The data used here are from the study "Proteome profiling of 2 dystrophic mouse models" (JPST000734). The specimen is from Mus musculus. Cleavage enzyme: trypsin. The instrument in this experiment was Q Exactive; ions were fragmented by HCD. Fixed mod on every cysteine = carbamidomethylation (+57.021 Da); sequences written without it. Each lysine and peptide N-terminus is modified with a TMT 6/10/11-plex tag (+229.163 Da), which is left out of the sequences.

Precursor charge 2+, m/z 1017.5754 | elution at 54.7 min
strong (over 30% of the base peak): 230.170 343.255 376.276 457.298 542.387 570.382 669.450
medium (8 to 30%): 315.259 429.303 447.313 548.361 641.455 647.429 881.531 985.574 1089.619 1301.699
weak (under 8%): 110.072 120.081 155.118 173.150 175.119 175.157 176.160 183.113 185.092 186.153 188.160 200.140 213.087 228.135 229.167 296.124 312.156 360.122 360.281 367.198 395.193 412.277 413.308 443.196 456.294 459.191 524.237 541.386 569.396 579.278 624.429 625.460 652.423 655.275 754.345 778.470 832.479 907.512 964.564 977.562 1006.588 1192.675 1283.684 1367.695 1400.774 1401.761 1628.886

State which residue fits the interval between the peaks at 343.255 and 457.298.
The observed gap, 114.043, agrees with the residue mass of asparagine (N), 114.043.

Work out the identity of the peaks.
int(PD-CO) = 185.09; int(NI-CO) = 200.14; int(PD) = 213.09; int(NI) = 228.14; cleaved tag = 230.17; int(VPD) = 312.16; a(1) = 315.26; b(1) = 343.26; int(PDM[Oxidation]) = 360.12; y(1) = 376.28; a(2) = 429.30; y(2) = 447.31; b(2) = 457.30; int(VPDM[Oxidation]) = 459.19; a(3) = 542.39; y(3) = 548.36; b(3) = 570.38; a(4) = 641.46; y(4) = 647.43; b(4)-NH3 = 652.42; b(4) = 669.45; y(5) = 778.47; b(6) = 881.53; y(6) = 907.51; b(7)-CH4SO = 964.56; precursor-CH4SO^2 = 985.57; y(7) = 1006.59; y(8)-CH4SO = 1089.62; b(9)-CH4SO = 1192.68; y(10)-CH4SO = 1301.70; y(11)-CH4SO = 1400.77

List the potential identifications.
* INIVPDM[Oxidation]VEMVTAK	99%

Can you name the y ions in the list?
y1, y2, y3, y4, y5, y6 and y7.

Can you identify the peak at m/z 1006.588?
The signal at m/z 1006.588 corresponds to y(7), namely the last 7 residues (VEMVTAK), charge 1+.

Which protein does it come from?
Nebulin (Neb, A0A571BF58), residues 5513 to 5526.